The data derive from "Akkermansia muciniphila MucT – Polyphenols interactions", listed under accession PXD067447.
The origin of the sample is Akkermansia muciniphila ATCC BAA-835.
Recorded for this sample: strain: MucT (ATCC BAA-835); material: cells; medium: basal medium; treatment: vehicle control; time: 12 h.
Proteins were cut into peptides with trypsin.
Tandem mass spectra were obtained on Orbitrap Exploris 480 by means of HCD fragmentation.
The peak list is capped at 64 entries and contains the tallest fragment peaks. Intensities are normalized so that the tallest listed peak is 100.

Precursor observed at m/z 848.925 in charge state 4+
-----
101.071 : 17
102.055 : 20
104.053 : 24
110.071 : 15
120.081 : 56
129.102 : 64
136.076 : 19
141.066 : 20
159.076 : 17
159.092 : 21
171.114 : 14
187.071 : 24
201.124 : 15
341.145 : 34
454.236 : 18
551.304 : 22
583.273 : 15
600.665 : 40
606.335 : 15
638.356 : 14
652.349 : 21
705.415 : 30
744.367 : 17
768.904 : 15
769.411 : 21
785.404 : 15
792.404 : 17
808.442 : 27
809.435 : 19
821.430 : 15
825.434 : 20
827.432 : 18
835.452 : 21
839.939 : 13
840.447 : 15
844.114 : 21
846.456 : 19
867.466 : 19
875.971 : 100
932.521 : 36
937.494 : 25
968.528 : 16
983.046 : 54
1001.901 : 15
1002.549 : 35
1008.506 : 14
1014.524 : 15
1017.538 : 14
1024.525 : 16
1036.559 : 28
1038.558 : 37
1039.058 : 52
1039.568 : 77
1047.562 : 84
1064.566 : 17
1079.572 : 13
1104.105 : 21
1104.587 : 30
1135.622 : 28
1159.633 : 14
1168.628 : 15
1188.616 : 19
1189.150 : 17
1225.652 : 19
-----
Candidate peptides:
1. SSAEEEALVRDVEAVAEAGACAVVVEGVTPHAAR (60%)
Observed mass: 3391.671 Da
Fragment ions: 102.055: imm E, 110.071: imm H, 551.304: y5, 652.349: y6, 768.904: y16^2, 769.411: y16^2 M+1, 808.442: y8, 937.494: y9, 1036.559: y10, 1135.622: y11